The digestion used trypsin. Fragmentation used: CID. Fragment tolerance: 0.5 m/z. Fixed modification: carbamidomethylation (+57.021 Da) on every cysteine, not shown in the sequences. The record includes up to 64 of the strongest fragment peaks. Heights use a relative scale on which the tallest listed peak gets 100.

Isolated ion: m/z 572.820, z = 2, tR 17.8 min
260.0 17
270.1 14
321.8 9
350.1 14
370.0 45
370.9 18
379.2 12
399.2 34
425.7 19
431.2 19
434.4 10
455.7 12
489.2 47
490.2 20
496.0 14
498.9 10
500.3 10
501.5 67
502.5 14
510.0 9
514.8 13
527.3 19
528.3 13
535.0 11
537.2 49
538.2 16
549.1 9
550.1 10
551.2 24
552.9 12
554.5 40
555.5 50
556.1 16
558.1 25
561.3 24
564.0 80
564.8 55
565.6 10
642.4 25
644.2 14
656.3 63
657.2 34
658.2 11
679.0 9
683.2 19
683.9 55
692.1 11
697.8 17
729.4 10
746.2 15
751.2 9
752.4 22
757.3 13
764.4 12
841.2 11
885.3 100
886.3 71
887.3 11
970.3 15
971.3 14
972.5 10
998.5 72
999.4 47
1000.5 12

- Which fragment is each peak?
  260.0 → y2
489.2 → y4
746.2 → y6
270.1 → b2
399.2 → b3
527.3 → b4
656.3 → b5
757.3 → b6
885.3 → b7
998.5 → b8
564.0 → parent-H2O++
490.2 → y4 isotope
657.2 → b5 isotope
886.3 → b7 isotope
999.4 → b8 isotope

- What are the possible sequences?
  * RLEQETQIK, very high